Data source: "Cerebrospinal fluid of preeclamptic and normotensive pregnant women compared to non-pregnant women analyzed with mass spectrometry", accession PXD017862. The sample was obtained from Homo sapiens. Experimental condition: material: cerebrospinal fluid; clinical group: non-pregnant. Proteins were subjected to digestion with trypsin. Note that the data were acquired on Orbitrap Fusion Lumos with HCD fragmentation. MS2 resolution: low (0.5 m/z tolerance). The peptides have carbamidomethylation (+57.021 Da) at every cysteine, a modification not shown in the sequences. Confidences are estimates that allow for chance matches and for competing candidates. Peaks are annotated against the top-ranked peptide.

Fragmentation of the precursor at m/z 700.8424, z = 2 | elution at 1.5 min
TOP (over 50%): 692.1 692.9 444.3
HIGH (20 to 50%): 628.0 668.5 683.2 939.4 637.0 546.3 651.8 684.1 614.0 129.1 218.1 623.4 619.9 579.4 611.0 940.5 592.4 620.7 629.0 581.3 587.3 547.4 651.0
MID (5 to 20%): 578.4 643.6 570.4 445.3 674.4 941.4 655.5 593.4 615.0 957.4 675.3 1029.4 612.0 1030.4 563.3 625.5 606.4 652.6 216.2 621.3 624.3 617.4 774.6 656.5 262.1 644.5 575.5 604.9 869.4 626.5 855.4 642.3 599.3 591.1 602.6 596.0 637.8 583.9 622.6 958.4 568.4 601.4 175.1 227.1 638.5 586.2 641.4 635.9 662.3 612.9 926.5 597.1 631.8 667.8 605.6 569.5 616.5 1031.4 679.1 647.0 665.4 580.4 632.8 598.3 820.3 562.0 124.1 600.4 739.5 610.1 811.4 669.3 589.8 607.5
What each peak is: a2 or y1-H2O (129.1); a3 (216.2); y2 (218.1); y4 (444.3); y4 M+1 (445.3); y5 (581.3); b11++ (628.0); precursor-H2O++ (692.1); b7 (820.3); y7 (869.4); b8-H2O (939.4); b8-H2O M+1 (940.5); b8 (957.4); b8 M+1 (958.4); y8 (1029.4)
Proposed sequence: VGSKCCKHPEAK (confident, 99%)
Modified residues: only the fixed ones | Chemical formula: C57H97N19O18S2 | Error: +0.1 ppm | Bond coverage: 6 of 11 | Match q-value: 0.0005 | From protein: Albumin (ALB, P02768) | Protein positions: 457-468 | Organism: Homo sapiens | Precursor neutral mass: 1399.670 Da | Order not fixed by the main ion series: V1-K4, C6-K7, P9-E10